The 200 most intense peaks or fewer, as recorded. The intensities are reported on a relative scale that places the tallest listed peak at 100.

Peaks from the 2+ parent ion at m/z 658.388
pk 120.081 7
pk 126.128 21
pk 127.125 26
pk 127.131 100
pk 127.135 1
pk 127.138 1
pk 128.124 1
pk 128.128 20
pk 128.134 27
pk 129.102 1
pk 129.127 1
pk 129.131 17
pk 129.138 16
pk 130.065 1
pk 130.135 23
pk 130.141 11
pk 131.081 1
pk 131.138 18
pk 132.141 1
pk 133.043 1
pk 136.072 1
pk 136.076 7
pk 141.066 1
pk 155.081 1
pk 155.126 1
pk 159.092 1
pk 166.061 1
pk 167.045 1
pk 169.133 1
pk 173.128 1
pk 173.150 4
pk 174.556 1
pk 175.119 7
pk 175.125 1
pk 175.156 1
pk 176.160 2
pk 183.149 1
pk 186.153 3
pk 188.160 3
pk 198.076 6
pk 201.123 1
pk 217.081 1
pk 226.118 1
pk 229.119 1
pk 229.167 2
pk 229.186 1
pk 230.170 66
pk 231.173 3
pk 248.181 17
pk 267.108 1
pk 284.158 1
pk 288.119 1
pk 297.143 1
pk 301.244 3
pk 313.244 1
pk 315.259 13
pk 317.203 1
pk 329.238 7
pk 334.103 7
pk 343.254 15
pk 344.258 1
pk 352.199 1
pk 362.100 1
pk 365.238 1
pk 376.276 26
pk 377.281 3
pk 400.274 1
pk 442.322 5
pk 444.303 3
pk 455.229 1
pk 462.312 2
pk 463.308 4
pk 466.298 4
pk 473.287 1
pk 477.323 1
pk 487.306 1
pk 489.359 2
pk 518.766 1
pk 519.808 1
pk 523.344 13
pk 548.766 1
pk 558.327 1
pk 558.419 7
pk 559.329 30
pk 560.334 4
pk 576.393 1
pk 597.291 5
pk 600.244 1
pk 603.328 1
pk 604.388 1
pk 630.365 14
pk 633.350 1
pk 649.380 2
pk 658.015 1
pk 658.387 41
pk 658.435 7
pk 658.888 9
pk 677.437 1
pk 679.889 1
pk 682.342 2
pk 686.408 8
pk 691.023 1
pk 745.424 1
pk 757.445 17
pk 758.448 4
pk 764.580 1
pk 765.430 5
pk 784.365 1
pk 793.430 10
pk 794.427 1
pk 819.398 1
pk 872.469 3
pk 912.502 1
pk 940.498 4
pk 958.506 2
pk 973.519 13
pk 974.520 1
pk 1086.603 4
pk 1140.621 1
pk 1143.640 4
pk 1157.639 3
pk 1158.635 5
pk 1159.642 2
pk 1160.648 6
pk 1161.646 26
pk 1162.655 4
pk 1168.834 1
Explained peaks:
- Imm-F, 120.081
- reporter, 126.128
- reporter, 127.125
- reporter, 127.131
- reporter, 127.135
- reporter, 127.138
- reporter, 128.124
- reporter, 128.128
- reporter, 128.134
- reporter, 129.127
- reporter, 129.131
- reporter, 129.138
- reporter, 130.135
- reporter, 130.141
- reporter, 131.138
- reporter M+1, 132.141
- Imm-Y, 136.076
- int. TD, 217.081
- intact tag, 230.170
- intact tag M+1, 231.173
- int. TDA, 288.119
- a1, 315.259
- b1, 343.254
- b1 M+1, 344.258
- y1, 376.276
- y1 M+1, 377.281
- b2, 444.303
- y2, 523.344
- b3, 559.329
- b3 M+1, 560.334
- b4, 630.365
- prec-H2O++, 649.380
- prec++, 658.387
- prec++ M+1, 658.888
- y3, 686.408
- y4, 757.445
- y4 M+1, 758.448
- a5, 765.430
- b5, 793.430
- b5 M+1, 794.427
- y5, 872.469
- a6, 912.502
- b6, 940.498
- y6, 973.519
- y6 M+1, 974.520
Plausible peptides:
1. (tmt)-LTDAYFK(tmt) | 0.99
Modifications: a TMT 6/10/11-plex tag on the N-terminus and a TMT 6/10/11-plex tag on K7 | Share of listed intensity explained: 75% | Backbone bonds with an ion: 6 of 6 | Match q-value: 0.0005 | Protein match: Large ribosomal subunit protein eL6 (RPL6, Q02878) | Protein's organism: Homo sapiens | Measured neutral mass: 1314.761 Da

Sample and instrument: Derived from Homo sapiens. Peptides were produced with trypsin as the protease. Peptides were fragmented with HCD and the spectra were recorded on Q Exactive.